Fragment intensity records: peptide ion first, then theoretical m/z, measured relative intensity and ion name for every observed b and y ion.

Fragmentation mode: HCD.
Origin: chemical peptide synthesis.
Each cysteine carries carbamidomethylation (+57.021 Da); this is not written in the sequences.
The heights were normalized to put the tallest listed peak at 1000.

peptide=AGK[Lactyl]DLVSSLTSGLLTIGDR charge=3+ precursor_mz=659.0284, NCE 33
• (561.299 1000) [y5]
• (674.383 853) [y6]
• (931.521 670) [y9]
• (844.489 625) [y8]
• (1032.568 551) [y10]
• (460.251 409) [y4]
• (347.167 338) [y3]
• (557.293 302) [b5]
• (175.119 297) [y1]
• (656.361 276) [b6]
• (329.182 251) [b3]
• (787.467 215) [y7]
• (444.209 191) [b4]
• (830.425 132) [b8]
• (743.393 69) [b7]
• (1301.695 65) [b13]
• (290.146 64) [y2]
• (328.684 62) [b6 2+]
• (522.782 53) [b10 2+]
• (1188.611 51) [b12]
• (1145.652 44) [y11]
• (943.509 39) [b9]
• (1319.717 39) [y13]
• (1232.684 30) [y12]
• (129.066 25) [b2]
• (1044.557 16) [b10]
• (651.351 16) [b13 2+]
• (337.695 15) [y6 2+]
• (372.200 14) [b7 2+]
• (279.150 7) [b5 2+]

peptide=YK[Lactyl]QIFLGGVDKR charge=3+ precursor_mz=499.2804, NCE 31
• (631.352 1000) [y6]
• (303.214 583) [y2]
• (744.436 408) [y7]
• (605.329 392) [b4]
• (175.119 369) [y1]
• (492.245 325) [b3]
• (364.187 231) [b2]
• (446.256 217) [y8 2+]
• (316.180 187) [y6 2+]
• (574.331 172) [y5]
• (287.669 160) [y5 2+]
• (418.241 155) [y3]
• (152.111 115) [y2 2+]
• (752.398 91) [b5]
• (891.505 90) [y8]
• (372.722 87) [y7 2+]
• (666.885 84) [y11 2+]
• (490.266 76) [b8 2+]
• (502.798 68) [y9 2+]
• (433.245 53) [b6 2+]
• (1004.589 51) [y9]
• (566.827 41) [y10 2+]
• (517.309 32) [y4]
• (376.703 30) [b5 2+]
• (661.361 18) [b11 2+]
• (865.482 15) [b6]
• (209.624 13) [y3 2+]
• (246.626 4) [b3 2+]
• (979.525 3) [b8]

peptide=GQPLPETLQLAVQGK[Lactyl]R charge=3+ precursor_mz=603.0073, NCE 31
• (730.421 1000) [y6]
• (186.087 834) [b2]
• (175.119 668) [y1]
• (659.383 608) [y5]
• (560.315 516) [y4]
• (843.505 502) [y7]
• (432.257 480) [y3]
• (706.399 243) [y12 2+]
• (971.563 231) [y8]
• (1411.790 209) [y12]
• (811.467 197) [y14 2+]
• (964.510 196) [b9]
• (396.224 194) [b4]
• (283.140 162) [b3]
• (1185.695 104) [y10]
• (1084.647 90) [y9]
• (836.451 63) [b8]
• (723.367 53) [b7]
• (1077.594 33) [b10]
• (762.941 24) [y13 2+]
• (280.661 22) [y4 2+]
• (1148.631 12) [b11]
• (1314.738 6) [y11]

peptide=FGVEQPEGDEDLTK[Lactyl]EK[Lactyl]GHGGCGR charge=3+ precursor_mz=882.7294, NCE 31
• (205.097 1000) [b2]
• (1099.498 655) [b19 2+]
• (304.166 591) [b3]
• (433.208 512) [b4]
• (561.267 334) [b5]
• (700.294 275) [y7]
• (506.214 245) [y5]
• (844.384 198) [b8]
• (175.119 197) [y1]
• (930.413 150) [y16 2+]
• (232.140 127) [y2]
• (658.320 119) [b6]
• (350.651 92) [y7 2+]
• (449.193 73) [y4]
• (901.902 36) [y15 2+]
• (450.709 31) [y8 2+]
• (1043.461 31) [y18 2+]
• (1203.480 29) [b11]
• (779.868 27) [y13 2+]
• (1002.458 14) [b17 2+]
• (392.171 9) [y3]
• (1417.612 7) [b13]
• (1250.056 6) [y22 2+]

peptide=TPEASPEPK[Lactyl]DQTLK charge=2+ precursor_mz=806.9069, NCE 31
• (1127.594 1000) [y9]
• (901.499 615) [y7]
• (199.108 421) [b2]
• (486.219 400) [b5]
• (328.150 398) [b3]
• (1214.626 394) [y10]
• (399.187 343) [b4]
• (1285.663 242) [y11]
• (489.303 216) [y4]
• (756.383 192) [y13 2+]
• (564.301 179) [y9 2+]
• (147.113 159) [y1]
• (604.330 91) [y5]
• (1030.542 86) [y8]
• (260.197 59) [y2]
• (607.817 58) [y10 2+]
• (712.315 55) [b7]
• (451.253 46) [y7 2+]
• (361.245 38) [y3]
• (583.272 30) [b6]
• (1414.706 28) [y12]
• (804.446 28) [y6]
• (677.312 21) [b12 2+]
• (643.335 21) [y11 2+]
• (809.368 15) [b8]
• (1124.511 12) [b10]
• (562.759 4) [b10 2+]
• (707.857 3) [y12 2+]

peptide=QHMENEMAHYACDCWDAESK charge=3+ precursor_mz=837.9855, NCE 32
• (234.145 1000) [y2]
• (434.225 536) [y4]
• (147.113 459) [y1]
• (1404.520 344) [y11]
• (1170.419 322) [y9]
• (771.293 293) [y12 2+]
• (1241.456 249) [y10]
• (549.251 210) [y5]
• (1123.916 209) [y18 2+]
• (397.165 208) [b3]
• (266.125 183) [b2]
• (1010.388 171) [y8]
• (806.811 164) [y13 2+]
• (363.187 119) [y3]
• (895.361 113) [y7]
• (1058.396 104) [y17 2+]
• (936.853 95) [y15 2+]
• (621.232 93) [y10 2+]
• (526.208 79) [b4]
• (385.150 65) [b6 2+]
• (735.331 65) [y6]
• (993.874 62) [y16 2+]
• (872.332 61) [y14 2+]
• (1612.615 56) [y13]
• (889.313 53) [b14 2+]
• (982.353 47) [b15 2+]
• (702.763 26) [y11 2+]
• (971.371 24) [b8]
• (554.719 16) [b9 2+]
• (640.251 11) [b5]

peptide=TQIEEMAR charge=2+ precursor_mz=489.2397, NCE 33
• (748.366 1000) [y6]
• (635.282 480) [y5]
• (230.114 471) [b2]
• (506.239 217) [y4]
• (175.119 201) [y1]
• (377.197 112) [y3]
• (246.156 58) [y2]
• (876.424 30) [y7]
• (343.198 25) [b3]
• (318.145 10) [y5 2+]

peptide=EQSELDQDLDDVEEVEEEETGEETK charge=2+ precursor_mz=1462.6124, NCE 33
• (1180.485 1000) [y10]
• (664.315 949) [y6]
• (563.267 784) [y5]
• (1051.443 635) [y9]
• (922.400 580) [y8]
• (1279.554 561) [y11]
• (1537.639 544) [y13]
• (793.357 527) [y7]
• (248.160 354) [y2]
• (1408.596 346) [y12]
• (258.108 301) [b2]
• (1636.707 231) [y14]
• (345.140 226) [b3]
• (1866.761 190) [y16]
• (377.203 169) [y3]
• (1751.734 145) [y15]
• (147.113 134) [y1]
• (474.183 132) [b4]

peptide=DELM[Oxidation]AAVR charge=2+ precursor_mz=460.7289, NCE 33
• (416.262 1000) [y4]
• (245.077 797) [b2]
• (563.297 645) [y5]
• (676.381 325) [y6]
• (175.119 310) [y1]
• (345.224 268) [y3]
• (274.187 134) [y2]
• (358.161 123) [b3]
• (338.694 89) [y6 2+]
• (282.152 43) [y5 2+]
• (505.196 23) [b4]
• (576.233 6) [b5]
• (805.424 4) [y7]

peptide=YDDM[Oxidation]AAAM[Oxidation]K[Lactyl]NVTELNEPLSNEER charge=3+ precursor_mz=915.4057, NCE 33
• (844.416 1000) [y7]
• (1087.501 445) [y9]
• (634.279 262) [y5]
• (175.119 261) [y1]
• (973.458 236) [y8]
• (1430.676 216) [y12]
• (1200.585 172) [y10]
• (422.712 144) [y7 2+]
• (1329.628 141) [y11]
• (394.124 129) [b3]
• (304.162 111) [y2]
• (747.363 88) [y6]
• (683.234 78) [b6]
• (612.197 75) [b5]
• (541.160 72) [b4]
• (657.771 64) [b11 2+]
• (901.307 64) [b8]
• (547.247 59) [y4]
• (279.098 52) [b2]
• (1314.534 35) [b11]
• (1215.466 33) [b10]
• (1101.423 32) [b9]
• (433.204 29) [y3]
• (754.271 28) [b7]

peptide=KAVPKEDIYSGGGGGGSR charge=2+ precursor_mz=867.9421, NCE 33
• (1211.529 1000) [y13]
• (854.375 893) [y10]
• (175.119 808) [y1]
• (967.459 410) [y11]
• (1082.486 365) [y12]
• (1359.690 335) [b14]
• (691.312 332) [y9]
• (433.215 231) [y5]

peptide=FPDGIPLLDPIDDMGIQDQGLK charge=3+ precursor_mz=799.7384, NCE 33
• (858.468 1000) [y8]
• (968.509 736) [b9]
• (1219.562 608) [y11]
• (530.261 561) [b5]
• (688.362 490) [y6]
• (740.398 349) [b7]
• (989.508 278) [y9]
• (147.113 277) [y1]
• (445.277 253) [y4]
• (560.304 233) [y5]
• (317.218 226) [y3]
• (853.482 211) [b8]
• (1104.535 209) [y10]
• (801.446 194) [y7]
• (715.353 139) [y13 2+]
• (417.177 135) [b4]
• (1408.699 97) [b13]
• (627.314 93) [b6]
• (610.285 91) [y11 2+]
• (1429.699 87) [y13]
• (1332.646 83) [y12]
• (260.197 73) [y2]
• (245.128 73) [b2]
• (360.155 70) [b3]

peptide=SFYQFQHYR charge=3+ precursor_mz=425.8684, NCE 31
• (750.368 1000) [y5]
• (521.249 682) [y7 2+]
• (175.119 393) [y1]
• (475.241 390) [y3]
• (338.182 322) [y2]
• (603.300 312) [y4]
• (235.108 272) [b2]
• (375.688 175) [y5 2+]
• (878.427 155) [y6]
• (439.717 144) [y6 2+]
• (594.783 57) [y8 2+]
• (238.124 50) [y3 2+]
• (526.230 23) [b4]
• (398.171 14) [b3]
• (302.154 10) [y4 2+]
• (1041.490 9) [y7]
• (673.298 1) [b5]
• (551.243 1) [b8 2+]